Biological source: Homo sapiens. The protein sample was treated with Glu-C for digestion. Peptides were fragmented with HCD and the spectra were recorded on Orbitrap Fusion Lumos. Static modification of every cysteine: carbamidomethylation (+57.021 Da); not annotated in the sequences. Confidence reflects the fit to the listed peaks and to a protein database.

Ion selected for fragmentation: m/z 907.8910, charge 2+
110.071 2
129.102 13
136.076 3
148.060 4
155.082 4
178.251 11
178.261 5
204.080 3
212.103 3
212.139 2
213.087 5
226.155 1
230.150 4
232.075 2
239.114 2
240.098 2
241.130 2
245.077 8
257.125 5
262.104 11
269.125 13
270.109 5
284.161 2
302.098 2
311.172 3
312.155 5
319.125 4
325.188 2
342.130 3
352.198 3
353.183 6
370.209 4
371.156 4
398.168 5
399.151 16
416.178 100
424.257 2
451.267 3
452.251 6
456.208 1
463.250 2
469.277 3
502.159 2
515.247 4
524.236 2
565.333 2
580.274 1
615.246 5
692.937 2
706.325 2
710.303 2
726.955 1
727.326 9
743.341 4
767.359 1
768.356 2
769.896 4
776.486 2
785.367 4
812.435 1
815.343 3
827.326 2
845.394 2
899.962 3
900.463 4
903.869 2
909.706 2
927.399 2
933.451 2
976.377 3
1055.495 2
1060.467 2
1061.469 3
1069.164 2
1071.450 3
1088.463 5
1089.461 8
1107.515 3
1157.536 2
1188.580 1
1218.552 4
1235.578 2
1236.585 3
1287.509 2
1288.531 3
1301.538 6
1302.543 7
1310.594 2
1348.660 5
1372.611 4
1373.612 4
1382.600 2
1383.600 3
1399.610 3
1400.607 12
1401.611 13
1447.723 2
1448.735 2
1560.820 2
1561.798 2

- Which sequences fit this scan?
  DETKPEDCIPDVPGNE (confidence 99%)

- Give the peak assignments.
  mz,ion
148.06,y1
245.08,b2
262.10,y2
269.13,int PGN
302.10,y3-17
312.16,int PDV
319.13,y3
342.13,int PED
398.17,y4-18
399.15,y4-17
416.18,y4
456.21,b4-18
502.16,int PEDC
515.25,y5
580.27,int PDVPGN
615.25,int PEDCI
710.30,y7-17
727.33,y7
815.34,b7
1060.47,a9
1088.46,b9
1399.61,b12

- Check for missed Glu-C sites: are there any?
  The chain stayed uncut after E2 and E6, which makes 2.

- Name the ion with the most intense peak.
  m/z 416.178 represents y4, namely the last 4 residues (PGNE), charge 1+.

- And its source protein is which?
  Retinitis pigmentosa 9 protein (RP9, Q8TA86), residues 63 to 78.

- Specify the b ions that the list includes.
  b2, b7, b9 and b12.